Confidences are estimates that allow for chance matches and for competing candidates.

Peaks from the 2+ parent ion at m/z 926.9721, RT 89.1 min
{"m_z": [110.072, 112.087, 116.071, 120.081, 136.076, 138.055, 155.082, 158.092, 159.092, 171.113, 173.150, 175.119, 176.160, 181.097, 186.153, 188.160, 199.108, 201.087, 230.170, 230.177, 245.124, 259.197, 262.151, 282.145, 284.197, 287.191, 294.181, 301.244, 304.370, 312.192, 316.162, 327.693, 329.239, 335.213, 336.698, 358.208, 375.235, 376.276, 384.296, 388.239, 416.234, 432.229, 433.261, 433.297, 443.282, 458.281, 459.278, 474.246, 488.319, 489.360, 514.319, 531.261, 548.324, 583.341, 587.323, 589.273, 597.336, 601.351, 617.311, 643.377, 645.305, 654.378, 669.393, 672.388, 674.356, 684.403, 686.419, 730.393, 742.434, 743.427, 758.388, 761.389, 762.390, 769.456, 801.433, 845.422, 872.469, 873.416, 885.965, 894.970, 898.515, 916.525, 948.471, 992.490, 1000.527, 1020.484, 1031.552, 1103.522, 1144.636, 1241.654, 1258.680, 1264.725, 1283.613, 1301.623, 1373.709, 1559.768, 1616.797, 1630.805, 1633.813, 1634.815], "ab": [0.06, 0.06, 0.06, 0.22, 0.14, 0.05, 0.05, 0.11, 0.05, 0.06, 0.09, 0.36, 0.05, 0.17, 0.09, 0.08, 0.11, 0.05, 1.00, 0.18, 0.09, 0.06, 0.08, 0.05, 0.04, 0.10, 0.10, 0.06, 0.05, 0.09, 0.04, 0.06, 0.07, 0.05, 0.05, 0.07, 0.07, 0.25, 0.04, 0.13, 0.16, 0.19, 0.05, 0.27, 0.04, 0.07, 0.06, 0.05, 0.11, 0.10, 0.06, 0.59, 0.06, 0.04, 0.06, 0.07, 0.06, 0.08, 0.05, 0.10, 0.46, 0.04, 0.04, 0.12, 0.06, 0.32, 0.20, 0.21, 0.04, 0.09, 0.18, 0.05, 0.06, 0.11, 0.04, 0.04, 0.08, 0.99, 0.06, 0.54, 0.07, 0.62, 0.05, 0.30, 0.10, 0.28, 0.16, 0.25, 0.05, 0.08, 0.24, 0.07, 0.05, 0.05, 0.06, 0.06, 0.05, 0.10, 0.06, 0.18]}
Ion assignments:
175.119,y1
262.151,y2
375.235,y3
488.319,y4
686.419,y6
287.191,b1
416.234,b2
531.261,b3
645.305,b4
758.388,b5
873.416,b6
1020.484,b7
158.092,y1-NH3
245.124,y2-NH3
358.208,y3-NH3
669.393,y6-NH3
769.456,y7-CH4SO
916.525,y8-CH4SO
1031.552,y9-CH4SO
1144.636,y10-CH4SO
1258.680,y11-CH4SO
1373.709,y12-CH4SO
1103.522,b8-CH4SO
1301.623,b10-CH4SO
259.197,a1
388.239,a2
617.311,a4
730.393,a5
845.422,a6
992.490,a7
894.970,parent-CH4SO^2+
294.181,internal PTI-H2O
312.192,internal PTI
112.087,immonium R-NH3
120.081,immonium F
230.170,tag ion
Leading candidate: [+229.1629]-GEDNIDFM[+15.9949]PTILSR (very strong)
Modifications: a TMT 6/10/11-plex tag on the N-terminus and oxidation on M8
Elemental formula: C77[13C]4H130N19[15N]O27S
Calculated mass: 1851.9240 Da
Mass error: +3.1 ppm
Bond coverage: 12 of 13
Protein: DNA replication licensing factor MCM5 (MCM5, P33992)
Protein positions: 500-513
Organism: Homo sapiens
Precursor neutral mass: 1851.930 Da

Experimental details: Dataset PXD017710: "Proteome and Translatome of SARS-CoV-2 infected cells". Species of origin: Homo sapiens. Experimental condition: run type: fraction series; material: cells; fraction: 3. Proteins were digested with trypsin. Spectra were acquired by HCD fragmentation; the instrument was Q Exactive HF.